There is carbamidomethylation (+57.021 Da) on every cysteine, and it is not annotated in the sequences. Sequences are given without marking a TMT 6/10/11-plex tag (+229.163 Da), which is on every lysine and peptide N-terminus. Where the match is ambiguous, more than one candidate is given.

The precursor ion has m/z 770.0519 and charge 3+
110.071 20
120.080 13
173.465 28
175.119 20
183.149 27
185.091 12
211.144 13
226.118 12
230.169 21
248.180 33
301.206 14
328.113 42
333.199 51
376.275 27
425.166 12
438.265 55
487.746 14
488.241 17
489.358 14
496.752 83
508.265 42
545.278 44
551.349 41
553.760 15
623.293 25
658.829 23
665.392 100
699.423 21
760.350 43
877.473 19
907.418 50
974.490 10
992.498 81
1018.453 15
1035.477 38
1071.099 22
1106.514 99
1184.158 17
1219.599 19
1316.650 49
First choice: AHLNPDDPIAQFHDWFR
Posterior probability: 99%
Calculated monoisotopic mass: 2307.1388 Da; Mass error: -2.1 ppm; Matched intensity: 86%; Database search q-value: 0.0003; Residues the ladder does not order: P5-D6, W15-F16
Fragment annotation: b4+ 665.392; y8+ 1106.514; b7++ 496.752; b7+ 992.498; b2+ 438.265; b4++ 333.199; y6+ 907.418; y10+ 1316.650; b8++ 545.278; y5+ 760.350; y3+ 508.265; int(PDD) 328.113; b3+ 551.349; y7+ 1035.477; int(PI-CO) 183.149; y4+ 623.293; y10++ 658.829; tag ion 230.169; y1+ 175.119; H immonium 110.071; y9+ 1219.599; b6+ 877.473; b7-NH3++ 488.241; y7-NH3+ 1018.453; y8++ 553.760; b1+ 301.206; b7-H2O++ 487.746; F immonium 120.080; int(PI) 211.144; int(PDDP) 425.166; b7-H2O+ 974.490

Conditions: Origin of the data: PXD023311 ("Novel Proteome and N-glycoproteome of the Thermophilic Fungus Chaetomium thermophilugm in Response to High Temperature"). This one is from Thermochaetoides thermophila. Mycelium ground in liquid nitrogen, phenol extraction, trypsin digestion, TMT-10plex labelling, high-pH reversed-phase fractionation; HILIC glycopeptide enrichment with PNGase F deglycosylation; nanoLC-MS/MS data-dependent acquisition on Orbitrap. Conditions of this sample: strain: CGMCC 3.17990; material: mycelium; medium: CCM medium; time: 3 days growth; temperature: 30, 50 and 55 °C mixed in one TMT set; fraction: 7. Digest: trypsin. The instrument in this experiment was Q Exactive Plus; ions were fragmented by HCD.